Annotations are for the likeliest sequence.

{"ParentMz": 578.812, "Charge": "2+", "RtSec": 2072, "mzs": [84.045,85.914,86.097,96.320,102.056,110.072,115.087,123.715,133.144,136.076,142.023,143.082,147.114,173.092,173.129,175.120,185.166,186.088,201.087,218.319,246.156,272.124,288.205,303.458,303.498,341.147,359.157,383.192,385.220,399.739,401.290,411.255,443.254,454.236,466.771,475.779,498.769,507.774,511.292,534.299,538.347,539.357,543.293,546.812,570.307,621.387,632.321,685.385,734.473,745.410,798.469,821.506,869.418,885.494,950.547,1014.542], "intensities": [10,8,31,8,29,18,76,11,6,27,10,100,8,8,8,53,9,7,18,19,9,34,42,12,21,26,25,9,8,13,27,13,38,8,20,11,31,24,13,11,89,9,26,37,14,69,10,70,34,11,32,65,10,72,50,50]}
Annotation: 84.045 imm E-H2O | 86.097 imm L/I | 102.056 imm E | 110.072 imm H | 115.087 a(2)+ | 143.082 b(2)+ | 173.092 internal AE-CO | 175.120 y(1)+ | 201.087 internal AE | 272.124 b(3)+ | 288.205 y(2)+ | 341.147 b(4)-H2O+ | 359.157 b(4)+ | 399.739 y(6)++ | 401.290 y(3)+ | 411.255 y(7)-CH4SO++ | 443.254 y(7)++ | 454.236 b(5)-H2O+ | 475.779 y(8)-CH4SO++ | 498.769 y(8)-H2O++ | 507.774 y(8)++ | 511.292 y(9)-CH4SO++ | 538.347 y(4)+ | 543.293 y(9)++ | 546.812 parent-CH4SO++ | 570.307 parent-NH3++ | 621.387 y(5)-CH4SO+ | 685.385 y(5)+ | 734.473 y(6)-CH4SO+ | 798.469 y(6)+ | 821.506 y(7)-CH4SO+ | 869.418 b(8)+ | 885.494 y(7)+ | 950.547 y(8)-CH4SO+ | 1014.542 y(8)+
Plausible peptides:
* AAESIM[+15.9949]HILR (99%)
Modifications: oxidation on M6; Elemental formula: C49H85N15O15S; Explained intensity: 84%; Bonds covered: 9 of 9; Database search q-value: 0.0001; Order not shown by the fragments: none

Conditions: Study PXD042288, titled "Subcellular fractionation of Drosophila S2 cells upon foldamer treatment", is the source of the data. Origin (species): Drosophila melanogaster. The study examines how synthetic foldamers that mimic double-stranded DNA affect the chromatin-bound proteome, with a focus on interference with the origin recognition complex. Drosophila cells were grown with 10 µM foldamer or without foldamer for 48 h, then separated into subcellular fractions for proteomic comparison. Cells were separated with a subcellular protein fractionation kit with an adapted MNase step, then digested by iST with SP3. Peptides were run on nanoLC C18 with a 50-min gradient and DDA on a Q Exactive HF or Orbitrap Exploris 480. Experimental condition: material: cultured cells; medium: Schneider's Drosophila medium; time: 48 h. Cleaved with trypsin. MS2 spectra: HCD, acquired on Q Exactive HF.